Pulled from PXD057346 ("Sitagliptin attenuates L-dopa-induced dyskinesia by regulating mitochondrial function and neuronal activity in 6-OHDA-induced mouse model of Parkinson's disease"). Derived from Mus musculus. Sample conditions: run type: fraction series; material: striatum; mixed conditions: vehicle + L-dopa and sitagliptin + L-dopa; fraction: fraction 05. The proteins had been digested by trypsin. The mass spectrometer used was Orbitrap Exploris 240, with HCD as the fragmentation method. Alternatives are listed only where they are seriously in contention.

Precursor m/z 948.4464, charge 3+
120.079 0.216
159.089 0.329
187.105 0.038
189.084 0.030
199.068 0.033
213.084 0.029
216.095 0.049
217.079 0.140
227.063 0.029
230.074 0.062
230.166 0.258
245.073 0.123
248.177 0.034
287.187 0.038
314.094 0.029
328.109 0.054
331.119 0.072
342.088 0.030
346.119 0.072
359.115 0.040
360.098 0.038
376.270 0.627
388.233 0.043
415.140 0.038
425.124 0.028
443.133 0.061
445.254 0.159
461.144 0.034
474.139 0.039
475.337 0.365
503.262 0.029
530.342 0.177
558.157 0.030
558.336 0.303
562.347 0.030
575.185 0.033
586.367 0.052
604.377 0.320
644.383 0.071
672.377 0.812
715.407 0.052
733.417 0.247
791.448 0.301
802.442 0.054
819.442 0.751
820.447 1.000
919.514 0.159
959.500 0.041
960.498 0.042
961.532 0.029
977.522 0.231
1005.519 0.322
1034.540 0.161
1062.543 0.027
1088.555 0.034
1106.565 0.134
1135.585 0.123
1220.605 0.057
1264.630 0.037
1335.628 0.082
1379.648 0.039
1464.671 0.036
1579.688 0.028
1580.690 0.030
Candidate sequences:
1. [+229.1629]-GTGINFWTNDEDETDVSEEVK[+229.1629] | 99%
Molecular formula: C117[13C]8H189N27[15N]2O46
Monoisotopic mass: 2842.3551 Da
Precursor error: -13.2 ppm
Explained intensity: 95%
Backbone bonds with an ion: 20 of 20
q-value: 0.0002
Organism: Mus musculus
Observed mass: 2842.317 Da
Residues whose order the peaks leave open: none
Fragment assignments:
y1 376.270
y2 475.337
y3 604.377
y4 733.417
y5 820.447
y6 919.514
y7 1034.540
y8 1135.585
y9 1264.630
y10 1379.648
b1 287.187
b2 388.233
b3 445.254
b4 558.336
b5 672.377
b6 819.442
b7 1005.519
b8 1106.565
b9 1220.605
b10 1335.628
b11 1464.671
b12 1579.688
y3-H2O 586.367
y4-H2O 715.407
y5-H2O 802.442
b8-H2O 1088.555
a4 530.342
a5 644.383
a6 791.448
a7 977.522
int VS 187.105
int TD-CO 189.084
int TD-H2O 199.068
int TN 216.095
int TD 217.079
int DE-H2O 227.063
int ND 230.074
int DE 245.073
int DET-H2O 328.109
int TND 331.119
int DED-H2O 342.088
int DET 346.119
int NDE 359.115
int DED 360.098
int DETD 461.144
int NDED 474.139
immonium F 120.079
immonium W 159.089
tag ion 230.166
b12 13C 1580.690